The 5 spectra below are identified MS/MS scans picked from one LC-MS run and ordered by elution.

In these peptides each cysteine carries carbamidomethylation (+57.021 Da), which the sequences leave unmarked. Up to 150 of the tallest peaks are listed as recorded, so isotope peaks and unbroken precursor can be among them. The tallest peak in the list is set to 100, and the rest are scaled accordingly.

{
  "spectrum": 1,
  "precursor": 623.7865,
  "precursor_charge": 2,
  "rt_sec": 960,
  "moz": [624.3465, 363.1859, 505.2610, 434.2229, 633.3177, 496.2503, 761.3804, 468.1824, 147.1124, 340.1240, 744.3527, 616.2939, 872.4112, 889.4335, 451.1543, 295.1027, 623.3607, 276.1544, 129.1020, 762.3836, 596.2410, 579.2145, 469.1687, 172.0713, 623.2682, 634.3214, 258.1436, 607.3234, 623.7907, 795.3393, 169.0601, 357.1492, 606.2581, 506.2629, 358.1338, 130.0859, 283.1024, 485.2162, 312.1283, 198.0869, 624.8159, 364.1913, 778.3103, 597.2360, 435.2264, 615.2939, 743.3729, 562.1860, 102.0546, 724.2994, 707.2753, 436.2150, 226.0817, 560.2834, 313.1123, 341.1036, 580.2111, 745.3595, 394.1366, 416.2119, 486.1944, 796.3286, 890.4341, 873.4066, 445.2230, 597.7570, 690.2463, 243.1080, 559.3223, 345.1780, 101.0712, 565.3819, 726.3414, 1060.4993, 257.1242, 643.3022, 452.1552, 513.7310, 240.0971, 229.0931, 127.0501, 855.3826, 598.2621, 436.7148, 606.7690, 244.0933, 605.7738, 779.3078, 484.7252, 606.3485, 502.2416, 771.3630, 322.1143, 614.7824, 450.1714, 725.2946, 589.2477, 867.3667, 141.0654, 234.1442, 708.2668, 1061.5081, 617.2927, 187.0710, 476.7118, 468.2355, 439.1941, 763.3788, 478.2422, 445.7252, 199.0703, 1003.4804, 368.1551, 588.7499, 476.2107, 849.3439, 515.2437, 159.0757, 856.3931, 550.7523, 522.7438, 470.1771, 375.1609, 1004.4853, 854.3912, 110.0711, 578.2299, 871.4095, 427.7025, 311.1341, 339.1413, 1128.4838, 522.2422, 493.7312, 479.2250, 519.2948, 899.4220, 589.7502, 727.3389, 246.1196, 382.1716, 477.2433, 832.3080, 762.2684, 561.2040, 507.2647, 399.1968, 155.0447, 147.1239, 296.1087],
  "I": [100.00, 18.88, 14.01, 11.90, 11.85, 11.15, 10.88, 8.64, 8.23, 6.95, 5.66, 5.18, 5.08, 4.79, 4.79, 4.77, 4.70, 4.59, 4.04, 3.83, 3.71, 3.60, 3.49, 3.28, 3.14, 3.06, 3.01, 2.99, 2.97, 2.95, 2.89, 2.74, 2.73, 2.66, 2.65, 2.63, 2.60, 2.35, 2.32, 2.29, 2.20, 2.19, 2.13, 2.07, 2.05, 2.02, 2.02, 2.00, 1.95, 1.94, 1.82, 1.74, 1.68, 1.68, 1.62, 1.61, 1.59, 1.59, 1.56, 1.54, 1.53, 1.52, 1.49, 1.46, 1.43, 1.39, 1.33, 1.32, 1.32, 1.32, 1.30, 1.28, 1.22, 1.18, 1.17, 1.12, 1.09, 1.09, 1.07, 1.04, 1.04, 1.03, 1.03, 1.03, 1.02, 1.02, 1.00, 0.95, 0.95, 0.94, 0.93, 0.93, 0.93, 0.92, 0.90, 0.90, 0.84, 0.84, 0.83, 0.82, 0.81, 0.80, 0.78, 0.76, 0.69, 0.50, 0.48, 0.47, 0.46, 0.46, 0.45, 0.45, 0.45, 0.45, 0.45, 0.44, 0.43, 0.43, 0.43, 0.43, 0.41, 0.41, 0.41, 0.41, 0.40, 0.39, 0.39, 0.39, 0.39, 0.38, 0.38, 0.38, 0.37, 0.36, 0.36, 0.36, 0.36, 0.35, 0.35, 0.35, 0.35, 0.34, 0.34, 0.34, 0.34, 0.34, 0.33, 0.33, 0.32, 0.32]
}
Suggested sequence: EGGNQQQAASEK (confident)
Error: -0.1 ppm | Share of listed intensity explained: 48% | Protein match: Golgin subfamily A member 4 (GOLGA4, Q13439) | Protein's organism: Homo sapiens
Ions assigned: y1 (147.1124), y2 (276.1544), y3 (363.1859), y4 (434.2229), y5 (505.2610), y6 (633.3177), y7 (761.3804), y8 (889.4335), y8 2+ (445.2230), y9 (1003.4804), y9 2+ (502.2416), y10 (1060.4993), b2 (187.0710), b3 (244.0933), b4 (358.1338), b5 (486.1944), y1-H2O (129.1020), y1-NH3 (130.0859), y2-H2O (258.1436), y3-H2O (345.1780), y4-H2O (416.2119), y6-NH3 (616.2939), y7-H2O (743.3729), y7-NH3 (744.3527), y8-NH3 (872.4112), y8-H2O 2+ (436.2150), y9-NH3 2+ (493.7312), y10-NH3 2+ (522.2422), y11-NH3 2+ (550.7523), b2-H2O (169.0601), b3-H2O (226.0817), b4-H2O (340.1240), b5-H2O (468.1824), b5-NH3 (469.1687), b6-H2O (596.2410), b7-H2O (724.2994), b8-H2O (795.3393), b8-NH3 (796.3286), a1 (102.0546), a2 (159.0757), prec-H2O 2+ (614.7824), internal GN (172.0713), internal GGN (229.0931), internal NQ (243.1080), internal QQ (257.1242), internal GGNQ (357.1492), internal QQAA (399.1968), Imm-Q (101.0712), y3 isotope (364.1913), y4 isotope (435.2264), y8-H2O 2+ isotope (436.7148), y8 2+ isotope (445.7252), y5 isotope (506.2629), y5 2nd isotope (507.2647), y10-NH3 2+ isotope (522.7438), y6-NH3 isotope (617.2927), y6 isotope (634.3214), y7-NH3 isotope (745.3595), y7 isotope (762.3836), y8-NH3 isotope (873.4066), y8 isotope (890.4341), y9 isotope (1004.4853), y10 isotope (1061.5081)

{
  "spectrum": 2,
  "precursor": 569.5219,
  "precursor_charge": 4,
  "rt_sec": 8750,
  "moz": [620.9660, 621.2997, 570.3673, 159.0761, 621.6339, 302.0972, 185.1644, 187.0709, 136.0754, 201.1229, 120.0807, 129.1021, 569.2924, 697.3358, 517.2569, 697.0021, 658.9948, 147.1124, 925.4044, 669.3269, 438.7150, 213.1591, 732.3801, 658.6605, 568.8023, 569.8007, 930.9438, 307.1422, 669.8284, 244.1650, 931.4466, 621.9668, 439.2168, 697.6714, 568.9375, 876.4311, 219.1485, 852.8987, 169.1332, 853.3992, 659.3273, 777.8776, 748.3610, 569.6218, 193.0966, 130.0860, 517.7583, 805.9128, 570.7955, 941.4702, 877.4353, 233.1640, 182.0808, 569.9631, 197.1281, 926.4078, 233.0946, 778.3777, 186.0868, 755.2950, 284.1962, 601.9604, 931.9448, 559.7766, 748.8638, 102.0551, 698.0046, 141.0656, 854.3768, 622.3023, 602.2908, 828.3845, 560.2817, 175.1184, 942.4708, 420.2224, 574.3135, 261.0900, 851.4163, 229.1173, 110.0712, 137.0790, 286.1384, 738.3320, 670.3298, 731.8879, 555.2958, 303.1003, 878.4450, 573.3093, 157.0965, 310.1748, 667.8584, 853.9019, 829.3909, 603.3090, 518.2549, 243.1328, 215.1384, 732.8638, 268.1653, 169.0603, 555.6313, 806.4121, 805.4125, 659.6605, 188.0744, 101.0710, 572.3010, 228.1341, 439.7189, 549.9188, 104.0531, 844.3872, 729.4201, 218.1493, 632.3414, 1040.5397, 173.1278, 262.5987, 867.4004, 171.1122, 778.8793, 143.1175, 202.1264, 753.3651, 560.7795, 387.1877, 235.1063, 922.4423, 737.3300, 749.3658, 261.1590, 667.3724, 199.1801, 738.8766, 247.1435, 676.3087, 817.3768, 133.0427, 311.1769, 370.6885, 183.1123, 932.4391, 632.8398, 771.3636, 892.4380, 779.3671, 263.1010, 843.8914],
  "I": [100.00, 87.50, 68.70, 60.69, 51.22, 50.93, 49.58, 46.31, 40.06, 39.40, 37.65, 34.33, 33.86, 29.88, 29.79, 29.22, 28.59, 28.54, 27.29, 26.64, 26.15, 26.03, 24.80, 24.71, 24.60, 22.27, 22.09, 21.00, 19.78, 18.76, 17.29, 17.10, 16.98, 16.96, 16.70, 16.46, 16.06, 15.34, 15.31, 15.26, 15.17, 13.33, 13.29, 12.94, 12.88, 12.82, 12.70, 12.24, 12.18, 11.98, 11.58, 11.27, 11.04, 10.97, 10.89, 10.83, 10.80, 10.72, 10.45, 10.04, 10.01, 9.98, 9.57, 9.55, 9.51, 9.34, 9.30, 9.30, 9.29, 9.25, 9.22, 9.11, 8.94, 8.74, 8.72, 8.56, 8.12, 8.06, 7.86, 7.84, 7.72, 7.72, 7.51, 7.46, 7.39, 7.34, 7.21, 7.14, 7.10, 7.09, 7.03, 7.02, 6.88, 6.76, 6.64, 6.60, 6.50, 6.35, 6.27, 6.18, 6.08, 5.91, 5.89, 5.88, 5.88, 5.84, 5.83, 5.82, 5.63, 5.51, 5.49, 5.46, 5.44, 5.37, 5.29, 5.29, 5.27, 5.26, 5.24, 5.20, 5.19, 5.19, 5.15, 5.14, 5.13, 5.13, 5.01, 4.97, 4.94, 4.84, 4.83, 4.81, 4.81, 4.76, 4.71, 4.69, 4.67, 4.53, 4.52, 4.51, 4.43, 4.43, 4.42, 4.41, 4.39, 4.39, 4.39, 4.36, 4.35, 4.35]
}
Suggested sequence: DADIGVAEAERDAGIREAECK (confident)
Error: +1.7 ppm | Share of listed intensity explained: 42% | Protein match: Flotillin-2 (FLOT2, Q14254) | Protein's organism: Homo sapiens
Ions assigned: y1 (147.1124), y2 (307.1422), y9 2+ (517.2569), y14 2+ (817.3768), y15 2+ (852.8987), y16 3+ (601.9604), y17 2+ (930.9438), y17 3+ (620.9660), y18 3+ (658.6605), y19 3+ (697.0021), b2 (187.0709), b3 (302.0972), y1-H2O (129.1021), y1-NH3 (130.0860), y15-H2O 2+ (843.8914), y15-NH3 2+ (844.3872), b2-H2O (169.0603), a2 (159.0761), internal GVA (228.1341), internal DIG (286.1384), Imm-E (102.0551), Imm-C(cam) (133.0427), b2 isotope (188.0744), b3 isotope (303.1003), y9 2+ isotope (517.7583), y9 2+ 2nd isotope (518.2549), y16 3+ isotope (602.2908), y17 3+ isotope (621.2997), y17 3+ 2nd isotope (621.6339), y17 3+ 3rd isotope (621.9668), y18 3+ isotope (658.9948), y18 3+ 2nd isotope (659.3273), y18 3+ 3rd isotope (659.6605), y19 3+ isotope (697.3358), y19 3+ 2nd isotope (697.6714), y19 3+ 3rd isotope (698.0046), y15 2+ isotope (853.3992), y15 2+ 2nd isotope (853.9019), y17 2+ isotope (931.4466), y17 2+ 2nd isotope (931.9448), y17 2+ 3rd isotope (932.4391)

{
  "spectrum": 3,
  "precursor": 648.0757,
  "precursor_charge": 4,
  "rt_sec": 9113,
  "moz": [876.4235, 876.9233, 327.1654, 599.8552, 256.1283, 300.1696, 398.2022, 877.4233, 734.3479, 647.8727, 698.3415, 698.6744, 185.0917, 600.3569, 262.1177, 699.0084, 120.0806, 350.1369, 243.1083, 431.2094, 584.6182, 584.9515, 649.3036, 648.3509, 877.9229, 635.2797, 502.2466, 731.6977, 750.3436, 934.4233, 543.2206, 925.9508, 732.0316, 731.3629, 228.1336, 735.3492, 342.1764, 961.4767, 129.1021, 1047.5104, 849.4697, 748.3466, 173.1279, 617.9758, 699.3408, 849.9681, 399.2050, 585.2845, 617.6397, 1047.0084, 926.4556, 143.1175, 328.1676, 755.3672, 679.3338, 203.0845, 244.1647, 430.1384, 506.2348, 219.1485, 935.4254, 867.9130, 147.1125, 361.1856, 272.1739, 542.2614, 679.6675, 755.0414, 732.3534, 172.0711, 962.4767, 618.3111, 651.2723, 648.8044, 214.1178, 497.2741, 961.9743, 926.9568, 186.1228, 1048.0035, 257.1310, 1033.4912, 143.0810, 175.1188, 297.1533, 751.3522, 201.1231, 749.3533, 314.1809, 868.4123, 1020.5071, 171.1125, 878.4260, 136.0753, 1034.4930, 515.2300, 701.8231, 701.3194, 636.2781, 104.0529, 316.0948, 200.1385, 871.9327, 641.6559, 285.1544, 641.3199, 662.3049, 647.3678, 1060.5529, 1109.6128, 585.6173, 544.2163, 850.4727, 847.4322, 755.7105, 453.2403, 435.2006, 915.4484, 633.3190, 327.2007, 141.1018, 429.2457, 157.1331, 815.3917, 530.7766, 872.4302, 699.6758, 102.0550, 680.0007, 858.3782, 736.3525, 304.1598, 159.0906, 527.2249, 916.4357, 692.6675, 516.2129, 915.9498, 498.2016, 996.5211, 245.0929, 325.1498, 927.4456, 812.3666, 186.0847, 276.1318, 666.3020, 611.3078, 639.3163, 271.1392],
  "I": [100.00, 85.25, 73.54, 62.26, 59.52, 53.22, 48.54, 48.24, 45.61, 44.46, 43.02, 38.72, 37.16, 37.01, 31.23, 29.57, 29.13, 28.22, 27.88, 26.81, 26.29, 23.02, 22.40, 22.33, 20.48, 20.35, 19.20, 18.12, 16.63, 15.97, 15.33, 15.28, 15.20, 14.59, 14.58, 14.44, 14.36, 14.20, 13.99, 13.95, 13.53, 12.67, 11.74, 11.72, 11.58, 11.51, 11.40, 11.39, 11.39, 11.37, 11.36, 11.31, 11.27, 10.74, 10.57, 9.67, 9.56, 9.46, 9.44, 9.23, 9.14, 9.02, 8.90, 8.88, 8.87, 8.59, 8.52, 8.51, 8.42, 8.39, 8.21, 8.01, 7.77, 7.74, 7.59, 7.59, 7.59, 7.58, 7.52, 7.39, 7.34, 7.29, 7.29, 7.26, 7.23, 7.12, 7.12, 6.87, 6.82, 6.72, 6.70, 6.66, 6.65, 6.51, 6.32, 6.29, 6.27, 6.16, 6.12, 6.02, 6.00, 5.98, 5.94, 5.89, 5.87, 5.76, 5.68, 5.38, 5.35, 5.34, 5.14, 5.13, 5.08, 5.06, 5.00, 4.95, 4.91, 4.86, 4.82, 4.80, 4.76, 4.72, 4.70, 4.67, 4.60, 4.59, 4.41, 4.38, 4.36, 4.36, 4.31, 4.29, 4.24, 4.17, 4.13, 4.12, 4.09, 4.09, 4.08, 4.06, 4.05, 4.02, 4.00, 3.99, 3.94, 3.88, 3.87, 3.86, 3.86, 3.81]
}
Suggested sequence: [+42.0106]-AAAAAVGNAVPCGARPCGVRPDGQPK (confident)
Error: +1.4 ppm | Share of listed intensity explained: 51% | Protein match: Endoplasmic reticulum transmembrane helix translocase (ATP13A1, Q9HD20) | Protein's organism: Homo sapiens
Ions assigned: y1 (147.1125), y2 (244.1647), y4 (429.2457), y6 (641.3199), y16 2+ (876.4235), y16 3+ (584.6182), y17 2+ (925.9508), y17 3+ (617.6397), y18 2+ (961.4767), y19 3+ (679.3338), y20 2+ (1047.0084), y20 3+ (698.3415), y21 3+ (731.3629), y22 3+ (755.0414), b2 (185.0917), b3 (256.1283), b4 (327.1654), b5 (398.2022), b6 (497.2741), y1-H2O (129.1021), y16-NH3 2+ (867.9130), a3 (228.1336), internal AAA (214.1178), internal GNA (243.1083), internal VGN (271.1392), internal NAV (285.1544), internal AVGN (342.1764), b3 isotope (257.1310), b4 isotope (328.1676), b5 isotope (399.2050), y16 3+ isotope (584.9515), y16 3+ 2nd isotope (585.2845), y16 3+ 3rd isotope (585.6173), y17 3+ isotope (617.9758), y17 3+ 2nd isotope (618.3111), y19 3+ isotope (679.6675), y19 3+ 2nd isotope (680.0007), y20 3+ isotope (698.6744), y20 3+ 2nd isotope (699.0084), y20 3+ 3rd isotope (699.3408), y21 3+ isotope (731.6977), y21 3+ 2nd isotope (732.0316), y16-NH3 2+ isotope (868.4123), y16 2+ isotope (876.9233), y16 2+ 2nd isotope (877.4233), y16 2+ 3rd isotope (877.9229), y17 2+ isotope (926.4556), y17 2+ 2nd isotope (926.9568), y18 2+ isotope (961.9743), y18 2+ 2nd isotope (962.4767), y20 2+ isotope (1047.5104), y20 2+ 2nd isotope (1048.0035)

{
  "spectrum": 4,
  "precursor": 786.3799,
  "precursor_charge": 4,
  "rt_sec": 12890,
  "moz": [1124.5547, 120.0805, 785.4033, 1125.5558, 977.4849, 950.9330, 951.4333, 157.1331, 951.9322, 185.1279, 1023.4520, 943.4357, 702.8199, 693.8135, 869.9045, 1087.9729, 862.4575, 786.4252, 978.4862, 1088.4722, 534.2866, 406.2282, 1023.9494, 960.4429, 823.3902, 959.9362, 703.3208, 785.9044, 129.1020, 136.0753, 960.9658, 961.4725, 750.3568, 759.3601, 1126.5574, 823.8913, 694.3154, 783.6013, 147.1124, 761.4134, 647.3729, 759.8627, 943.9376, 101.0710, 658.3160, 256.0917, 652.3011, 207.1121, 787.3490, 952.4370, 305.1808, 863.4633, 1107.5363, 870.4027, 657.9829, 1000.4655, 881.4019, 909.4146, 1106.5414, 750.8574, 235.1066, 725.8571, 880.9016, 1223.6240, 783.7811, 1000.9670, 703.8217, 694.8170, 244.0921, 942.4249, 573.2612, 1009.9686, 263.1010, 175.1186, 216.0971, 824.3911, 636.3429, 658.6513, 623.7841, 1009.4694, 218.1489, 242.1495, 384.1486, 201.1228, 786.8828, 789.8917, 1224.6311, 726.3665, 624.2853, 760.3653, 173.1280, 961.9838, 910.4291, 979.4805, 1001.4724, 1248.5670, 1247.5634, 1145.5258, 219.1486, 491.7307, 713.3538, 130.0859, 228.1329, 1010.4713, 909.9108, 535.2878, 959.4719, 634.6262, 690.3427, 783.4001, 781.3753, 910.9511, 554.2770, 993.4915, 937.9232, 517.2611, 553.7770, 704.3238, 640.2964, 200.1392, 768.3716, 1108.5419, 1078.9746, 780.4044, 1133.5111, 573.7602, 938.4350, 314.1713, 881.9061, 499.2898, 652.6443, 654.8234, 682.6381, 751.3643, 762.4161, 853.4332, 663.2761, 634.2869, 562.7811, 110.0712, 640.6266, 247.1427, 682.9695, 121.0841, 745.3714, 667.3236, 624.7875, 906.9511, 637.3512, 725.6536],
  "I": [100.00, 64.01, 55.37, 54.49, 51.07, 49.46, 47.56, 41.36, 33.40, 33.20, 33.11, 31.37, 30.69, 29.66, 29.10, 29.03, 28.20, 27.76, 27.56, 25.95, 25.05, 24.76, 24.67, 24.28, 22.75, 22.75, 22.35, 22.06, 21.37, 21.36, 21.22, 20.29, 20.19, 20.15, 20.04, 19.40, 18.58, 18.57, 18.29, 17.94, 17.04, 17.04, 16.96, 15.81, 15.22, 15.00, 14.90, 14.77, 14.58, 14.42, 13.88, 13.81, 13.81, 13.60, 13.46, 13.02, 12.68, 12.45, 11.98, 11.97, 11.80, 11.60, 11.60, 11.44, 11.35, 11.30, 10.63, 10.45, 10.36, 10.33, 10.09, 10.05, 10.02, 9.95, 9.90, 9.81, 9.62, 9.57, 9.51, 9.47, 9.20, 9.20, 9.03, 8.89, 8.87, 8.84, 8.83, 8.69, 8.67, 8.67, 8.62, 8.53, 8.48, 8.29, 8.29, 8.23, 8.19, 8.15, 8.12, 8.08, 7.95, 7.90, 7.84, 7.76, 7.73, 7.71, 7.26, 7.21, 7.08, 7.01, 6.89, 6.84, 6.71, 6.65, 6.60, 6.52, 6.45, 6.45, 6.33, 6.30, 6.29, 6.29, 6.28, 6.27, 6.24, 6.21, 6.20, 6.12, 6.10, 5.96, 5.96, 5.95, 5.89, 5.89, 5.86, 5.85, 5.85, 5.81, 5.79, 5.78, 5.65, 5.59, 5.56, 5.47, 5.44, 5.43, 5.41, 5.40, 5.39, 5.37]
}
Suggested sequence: KGDVVHCWYTGTLQDGTVFDTNIQTSAK picked at isotope +1 (fairly confident)
Share of listed intensity explained: 64% | Protein match: Peptidyl-prolyl cis-trans isomerase FKBP3 (FKBP3, Q00688) | Protein's organism: Homo sapiens
Ions assigned: y1 (147.1124), y2 (218.1489), y3 (305.1808), y4 (406.2282), y5 (534.2866), y6 (647.3729), y7 (761.4134), y8 (862.4575), y9 (977.4849), y10 (1124.5547), y10 2+ (562.7811), y11 (1223.6240), b5 (499.2898), b6 (636.3429), b8 2+ (491.7307), b9 (1145.5258), b9 2+ (573.2612), b10 2+ (623.7841), b11 2+ (652.3011), b12 2+ (702.8199), b13 2+ (759.3601), b14 2+ (823.3902), b15 2+ (880.9016), b16 2+ (909.4146), b17 2+ (959.9362), b17 3+ (640.2964), b18 2+ (1009.4694), y1-H2O (129.1020), y1-NH3 (130.0859), y2-H2O (200.1392), y2-NH3 (201.1228), y5-NH3 (517.2611), y9-H2O (959.4719), y10-H2O (1106.5414), y10-NH3 (1107.5363), y10-H2O 2+ (553.7770), y17-H2O 2+ (910.9511), b12-H2O 2+ (693.8135), b13-H2O 2+ (750.3568), b17-H2O 2+ (950.9330), b18-H2O 2+ (1000.4655), internal TN (216.0971), internal VF-CO (219.1486), internal NI (228.1329), internal FD-CO (235.1066), internal LQ (242.1495), internal QD (244.0921), internal VF (247.1427), internal FD (263.1010), internal DVV (314.1713), Imm-Q (101.0710), Imm-H (110.0712), Imm-F (120.0805), Imm-Y (136.0753), Imm-F isotope (121.0841), y5 isotope (535.2878), y10-H2O 2+ isotope (554.2770), b9 2+ isotope (573.7602), b10 2+ isotope (624.2853), b10 2+ 2nd isotope (624.7875), b6 isotope (637.3512), b17 3+ isotope (640.6266), b12-H2O 2+ isotope (694.3154), b12-H2O 2+ 2nd isotope (694.8170), b12 2+ isotope (703.3208), b12 2+ 2nd isotope (703.8217), b12 2+ 3rd isotope (704.3238), b13-H2O 2+ isotope (750.8574), b13-H2O 2+ 2nd isotope (751.3643), b13 2+ isotope (759.8627), b13 2+ 2nd isotope (760.3653), y7 isotope (762.4161), b14 2+ isotope (823.8913), b14 2+ 2nd isotope (824.3911), y8 isotope (863.4633), b15 2+ isotope (881.4019), b15 2+ 2nd isotope (881.9061), b16 2+ isotope (909.9108), b17-H2O 2+ isotope (951.4333), b17-H2O 2+ 2nd isotope (951.9322), b17-H2O 2+ 3rd isotope (952.4370), b17 2+ isotope (960.4429), y9 isotope (978.4862), b18-H2O 2+ isotope (1000.9670), b18-H2O 2+ 2nd isotope (1001.4724), b18 2+ isotope (1009.9686), b18 2+ 2nd isotope (1010.4713), y10-NH3 isotope (1108.5419), y10 isotope (1125.5558), y10 2nd isotope (1126.5574), y11 isotope (1224.6311)

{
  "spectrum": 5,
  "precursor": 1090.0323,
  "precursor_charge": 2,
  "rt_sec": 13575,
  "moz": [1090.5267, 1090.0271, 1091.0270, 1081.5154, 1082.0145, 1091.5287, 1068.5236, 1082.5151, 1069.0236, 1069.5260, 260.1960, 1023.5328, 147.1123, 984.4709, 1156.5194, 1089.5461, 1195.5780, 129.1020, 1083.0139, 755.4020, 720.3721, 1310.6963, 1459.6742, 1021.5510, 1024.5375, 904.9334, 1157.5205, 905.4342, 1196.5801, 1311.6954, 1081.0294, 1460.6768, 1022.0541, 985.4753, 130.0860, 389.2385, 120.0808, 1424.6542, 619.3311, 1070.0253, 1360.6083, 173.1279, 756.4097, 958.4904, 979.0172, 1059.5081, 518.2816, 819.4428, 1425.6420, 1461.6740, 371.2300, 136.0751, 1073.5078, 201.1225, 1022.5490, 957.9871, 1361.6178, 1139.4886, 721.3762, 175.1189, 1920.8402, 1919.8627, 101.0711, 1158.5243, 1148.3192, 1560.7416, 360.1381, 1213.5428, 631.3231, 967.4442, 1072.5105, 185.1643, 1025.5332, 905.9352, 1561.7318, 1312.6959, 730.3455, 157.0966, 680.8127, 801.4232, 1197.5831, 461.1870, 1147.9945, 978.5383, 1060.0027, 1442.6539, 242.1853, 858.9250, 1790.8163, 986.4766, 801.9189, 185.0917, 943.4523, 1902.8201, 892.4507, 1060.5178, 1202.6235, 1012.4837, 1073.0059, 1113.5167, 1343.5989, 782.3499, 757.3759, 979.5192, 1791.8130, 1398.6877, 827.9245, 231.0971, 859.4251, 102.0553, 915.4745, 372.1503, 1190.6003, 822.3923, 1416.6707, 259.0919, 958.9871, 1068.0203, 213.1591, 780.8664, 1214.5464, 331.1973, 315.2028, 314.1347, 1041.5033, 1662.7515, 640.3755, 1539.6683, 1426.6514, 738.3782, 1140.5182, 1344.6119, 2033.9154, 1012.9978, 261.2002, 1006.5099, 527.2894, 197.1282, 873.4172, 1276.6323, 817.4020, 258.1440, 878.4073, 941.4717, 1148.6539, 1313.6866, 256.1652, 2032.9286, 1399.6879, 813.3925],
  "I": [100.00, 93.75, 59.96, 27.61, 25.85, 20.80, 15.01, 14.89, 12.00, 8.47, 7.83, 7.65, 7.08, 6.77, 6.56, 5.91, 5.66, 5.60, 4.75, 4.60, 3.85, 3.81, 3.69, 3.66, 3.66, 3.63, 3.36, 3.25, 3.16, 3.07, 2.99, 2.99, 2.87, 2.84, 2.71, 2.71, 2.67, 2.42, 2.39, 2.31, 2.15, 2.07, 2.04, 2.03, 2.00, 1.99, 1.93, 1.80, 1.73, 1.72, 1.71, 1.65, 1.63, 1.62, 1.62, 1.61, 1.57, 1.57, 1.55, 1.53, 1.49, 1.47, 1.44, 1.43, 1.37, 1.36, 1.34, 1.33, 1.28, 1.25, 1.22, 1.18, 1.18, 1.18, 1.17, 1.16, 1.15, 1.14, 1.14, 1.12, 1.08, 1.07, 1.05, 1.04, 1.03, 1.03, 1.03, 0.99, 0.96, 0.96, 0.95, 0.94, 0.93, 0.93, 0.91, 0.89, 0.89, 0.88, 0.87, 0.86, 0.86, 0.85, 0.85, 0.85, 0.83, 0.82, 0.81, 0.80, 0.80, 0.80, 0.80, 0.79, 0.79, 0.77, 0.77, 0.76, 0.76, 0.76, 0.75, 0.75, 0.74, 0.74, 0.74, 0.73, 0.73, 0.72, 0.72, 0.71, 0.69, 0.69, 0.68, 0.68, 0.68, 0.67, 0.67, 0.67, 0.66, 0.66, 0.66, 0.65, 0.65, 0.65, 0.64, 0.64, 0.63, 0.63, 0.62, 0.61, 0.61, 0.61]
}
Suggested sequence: [+43.0058]-IVDRIDNDGDGFVTTEELK (confident)
Error: +2.7 ppm | Share of listed intensity explained: 80% | Protein match: Reticulocalbin-1 (RCN1, Q15293) | Protein's organism: Homo sapiens
Ions assigned: y1 (147.1123), y2 (260.1960), y3 (389.2385), y4 (518.2816), y5 (619.3311), y6 (720.3721), y7 (819.4428), y9 (1023.5328), y11 (1195.5780), y13 (1424.6542), y14 (1539.6683), y16 2+ (904.9334), b1 (157.0966), b2 (256.1652), b4 (527.2894), b5 (640.3755), b6 (755.4020), b8 (984.4709), b9 (1041.5033), b10 (1156.5194), b11 (1213.5428), b12 (1360.6083), b12 2+ (680.8127), b13 (1459.6742), b13 2+ (730.3455), b14 2+ (780.8664), b16 (1790.8163), b17 (1919.8627), b18 (2032.9286), y1-NH3 (130.0860), y2-H2O (242.1853), y3-H2O (371.2300), y9-NH3 (1006.5099), b6-NH3 (738.3782), b8-NH3 (967.4442), b10-NH3 (1139.4886), b13-NH3 (1442.6539), b15-H2O 2+ (822.3923), b17-NH3 (1902.8201), a1 (129.1020), prec-H2O 2+ (1081.0294), prec-NH3 2+ (1081.5154), prec 2+ (1090.0271), internal VT-CO (173.1279), internal VT (201.1225), internal TE (231.0971), internal EE (259.0919), internal TEE (360.1381), internal TTEE (461.1870), Imm-E (102.0553), Imm-F (120.0808), y2 isotope (261.2002), y6 isotope (721.3762), b6 isotope (756.4097), y16 2+ isotope (905.4342), y16 2+ 2nd isotope (905.9352), b8 isotope (985.4753), b8 2nd isotope (986.4766), y9 isotope (1024.5375), y9 2nd isotope (1025.5332), prec-NH3 2+ isotope (1082.0145), prec-NH3 2+ 2nd isotope (1082.5151), prec-NH3 2+ 3rd isotope (1083.0139), prec 2+ isotope (1090.5267), prec 2+ 2nd isotope (1091.0270), prec 2+ 3rd isotope (1091.5287), b10 isotope (1157.5205), b10 2nd isotope (1158.5243), y11 isotope (1196.5801), y11 2nd isotope (1197.5831), b11 isotope (1214.5464), b12 isotope (1361.6178), b13 isotope (1460.6768), b13 2nd isotope (1461.6740), b16 isotope (1791.8130), b18 isotope (2033.9154)

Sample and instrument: Biological source: Homo sapiens. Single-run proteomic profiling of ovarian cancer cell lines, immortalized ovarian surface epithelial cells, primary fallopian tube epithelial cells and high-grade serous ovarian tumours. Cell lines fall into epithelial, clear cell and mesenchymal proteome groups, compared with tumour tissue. Conditions of this sample: material: primary fallopian tube epithelial cells. The digesting enzyme was trypsin. The data were collected using HCD fragmentation.